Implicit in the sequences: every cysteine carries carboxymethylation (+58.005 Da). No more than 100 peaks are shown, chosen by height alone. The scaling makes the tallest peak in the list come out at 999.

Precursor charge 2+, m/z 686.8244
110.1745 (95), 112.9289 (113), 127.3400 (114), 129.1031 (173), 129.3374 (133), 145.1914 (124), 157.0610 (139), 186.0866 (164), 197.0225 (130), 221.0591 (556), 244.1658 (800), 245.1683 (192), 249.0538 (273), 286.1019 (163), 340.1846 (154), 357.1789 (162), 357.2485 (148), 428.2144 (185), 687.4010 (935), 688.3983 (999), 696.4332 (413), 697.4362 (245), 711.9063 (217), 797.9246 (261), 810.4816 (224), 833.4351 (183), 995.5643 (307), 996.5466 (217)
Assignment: SCEGQNPELLPK (confidence 0.99)
Modifications: only the fixed ones
Formula: C57H93N15O22S
Precursor error: +0.2 ppm
Matched intensity: 45%
Bond coverage: 6 of 11
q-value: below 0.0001
Protein match: Anillin (ANLN, Q9NQW6)
Taxon: Homo sapiens
Explained peaks: 129.1031 = y1-H2O; 186.0866 = internal GQ; 221.0591 = a2; 244.1658 = y2; 245.1683 = y2 isotope; 249.0538 = b2; 357.2485 = y3; 696.4332 = y6; 697.4362 = y6 isotope; 810.4816 = y7; 995.5643 = y9

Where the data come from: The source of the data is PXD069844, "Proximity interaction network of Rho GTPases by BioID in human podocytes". Derived from Homo sapiens. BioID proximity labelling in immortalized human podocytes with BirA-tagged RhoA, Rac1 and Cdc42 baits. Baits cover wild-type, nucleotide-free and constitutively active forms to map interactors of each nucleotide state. Experimental condition: material: immortalized podocytes, streptavidin pulldown. Proteolysis was carried out with trypsin. Acquired on Orbitrap Fusion.